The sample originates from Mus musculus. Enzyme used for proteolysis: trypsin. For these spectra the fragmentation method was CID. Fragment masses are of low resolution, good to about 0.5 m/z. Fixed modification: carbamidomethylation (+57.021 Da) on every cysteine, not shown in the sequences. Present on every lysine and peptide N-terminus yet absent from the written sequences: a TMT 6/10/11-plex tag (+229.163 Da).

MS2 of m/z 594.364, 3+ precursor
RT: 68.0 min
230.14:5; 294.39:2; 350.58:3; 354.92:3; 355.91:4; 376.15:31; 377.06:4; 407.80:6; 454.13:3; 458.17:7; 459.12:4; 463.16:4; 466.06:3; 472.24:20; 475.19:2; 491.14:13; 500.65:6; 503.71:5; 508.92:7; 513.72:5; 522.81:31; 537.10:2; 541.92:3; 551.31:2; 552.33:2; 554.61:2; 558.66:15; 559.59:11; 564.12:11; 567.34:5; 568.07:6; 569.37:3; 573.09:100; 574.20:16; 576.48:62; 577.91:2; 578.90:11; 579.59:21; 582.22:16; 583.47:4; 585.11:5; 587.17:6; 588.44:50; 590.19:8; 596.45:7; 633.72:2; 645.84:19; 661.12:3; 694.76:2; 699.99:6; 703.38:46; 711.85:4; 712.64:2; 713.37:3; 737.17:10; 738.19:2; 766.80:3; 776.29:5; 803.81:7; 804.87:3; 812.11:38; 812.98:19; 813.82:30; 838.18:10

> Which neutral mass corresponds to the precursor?
It comes to 1780.070 Da, via (m/z − 1.00728) × 3.

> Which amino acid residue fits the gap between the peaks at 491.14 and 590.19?
The residue matching the gap of 99.05 is valine (V), residue mass 99.07.

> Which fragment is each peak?
376.15 = y1, 491.14 = y2, 590.19 = y3, 737.17 = y4, 472.24 = b4^2+, 522.81 = b5^2+, 645.84 = b7^2+, 703.38 = b8^2+, 588.44 = p-H2O^3+, 377.06 = y1 isotope, 738.19 = y4 isotope

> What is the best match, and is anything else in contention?
KINETFVDK
Posterior probability: 99%

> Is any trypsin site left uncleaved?
1; cleavage was missed after K1.

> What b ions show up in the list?
b4, b5, b7 and b8.

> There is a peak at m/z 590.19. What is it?
The m/z 590.19 peak is y3, meaning the last 3 residues (VDK), charge 1+.

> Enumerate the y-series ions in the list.
y1, y2, y3 and y4.